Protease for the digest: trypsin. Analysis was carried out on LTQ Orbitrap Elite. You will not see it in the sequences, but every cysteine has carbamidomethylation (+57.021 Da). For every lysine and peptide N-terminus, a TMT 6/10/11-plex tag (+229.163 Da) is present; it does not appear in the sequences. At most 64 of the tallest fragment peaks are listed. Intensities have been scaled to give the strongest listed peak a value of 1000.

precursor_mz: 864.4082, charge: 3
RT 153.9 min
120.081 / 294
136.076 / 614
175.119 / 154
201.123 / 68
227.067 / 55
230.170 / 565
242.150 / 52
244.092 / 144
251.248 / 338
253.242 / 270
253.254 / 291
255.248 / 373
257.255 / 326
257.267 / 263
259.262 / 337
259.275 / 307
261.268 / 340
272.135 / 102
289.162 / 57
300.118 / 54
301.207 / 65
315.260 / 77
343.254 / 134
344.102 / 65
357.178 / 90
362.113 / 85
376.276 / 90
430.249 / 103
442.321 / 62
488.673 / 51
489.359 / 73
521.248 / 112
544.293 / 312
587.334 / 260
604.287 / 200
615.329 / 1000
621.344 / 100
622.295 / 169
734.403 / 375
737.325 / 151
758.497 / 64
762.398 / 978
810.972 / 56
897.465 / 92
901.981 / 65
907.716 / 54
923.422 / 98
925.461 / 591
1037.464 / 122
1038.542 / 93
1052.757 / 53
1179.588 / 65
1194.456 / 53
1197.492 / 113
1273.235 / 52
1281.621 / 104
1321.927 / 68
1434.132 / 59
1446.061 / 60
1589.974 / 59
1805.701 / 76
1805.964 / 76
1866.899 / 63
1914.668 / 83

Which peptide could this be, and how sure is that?
AENAFYLQDICNSVDTTMNR (almost certain)

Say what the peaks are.
mz,ion
615.33,b(4)
762.40,b(5)
136.08,imm. Y
925.46,b(6)
230.17,cleaved tag
734.40,a(5)
544.29,b(3)
120.08,imm. F
587.33,a(4)
604.29,y(5)-H2O
622.30,y(5)
175.12,y(1)
737.33,y(6)
244.09,internal EN
1037.46,y(9)
1197.49,y(10)
521.25,y(4)
1281.62,b(9)
430.25,b(2)
272.14,y(2)-NH3
923.42,y(8)
1038.54,b(7)
897.47,a(6)
357.18,internal LQD
362.11,internal CNS
301.21,b(1)
344.10,internal CNS-H2O
289.16,y(2)
242.15,internal LQ

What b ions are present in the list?
b1, b2, b3, b4, b5, b6, b7 and b9.